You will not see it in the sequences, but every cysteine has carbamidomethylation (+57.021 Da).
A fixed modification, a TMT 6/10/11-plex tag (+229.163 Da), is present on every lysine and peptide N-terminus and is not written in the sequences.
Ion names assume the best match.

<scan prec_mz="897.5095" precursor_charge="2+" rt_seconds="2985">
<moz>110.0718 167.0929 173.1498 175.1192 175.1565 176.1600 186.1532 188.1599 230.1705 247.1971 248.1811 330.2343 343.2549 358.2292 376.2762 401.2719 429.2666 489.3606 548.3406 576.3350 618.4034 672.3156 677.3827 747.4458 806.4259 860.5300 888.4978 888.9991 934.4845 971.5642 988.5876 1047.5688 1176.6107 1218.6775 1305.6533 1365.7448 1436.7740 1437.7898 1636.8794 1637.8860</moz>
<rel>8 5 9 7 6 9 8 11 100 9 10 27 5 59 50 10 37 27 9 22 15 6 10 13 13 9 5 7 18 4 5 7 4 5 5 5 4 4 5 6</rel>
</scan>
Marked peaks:
mz,ion
376.2762,y1
489.3606,y2
618.4034,y3
747.4458,y4
860.5300,y5
988.5876,y6
1218.6775,y8
1365.7448,y9
1436.7740,y10
358.2292,b1
429.2666,b2
576.3350,b3
677.3827,b4
806.4259,b5
934.4845,b6
1047.5688,b7
1176.6107,b8
1305.6533,b9
971.5642,y6-NH3
330.2343,a1
401.2719,a2
548.3406,a3
888.4978,parent-H2O^2+
888.9991,parent-NH3^2+
230.1705,tag ion
1437.7898,y10 iso1
Peptide call: QAFTQ[+0.9840]QIEELK
Conf.: 0.99
Elemental formula: C75[13C]8H134N16[15N]2O25
Theoretical neutral mass: 1792.9977 Da
Mass error: +3.8 ppm
Explained intensity: 82%
Bonds covered: 10 of 10

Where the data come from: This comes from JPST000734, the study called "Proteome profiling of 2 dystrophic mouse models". This one is from Mus musculus. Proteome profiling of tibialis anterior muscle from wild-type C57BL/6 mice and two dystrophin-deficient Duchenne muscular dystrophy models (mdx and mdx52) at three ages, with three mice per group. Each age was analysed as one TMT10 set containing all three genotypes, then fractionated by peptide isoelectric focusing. The sample: strain: C57BL/6 background; material: tibialis anterior muscle; health: mixed: healthy and Duchenne muscular dystrophy models; multiplexed genotypes: wild type, mdx, mdx52 (3 mice each); fraction: IEF fraction 37. For digestion, trypsin was used. Recorded with HCD fragmentation (instrument: Q Exactive).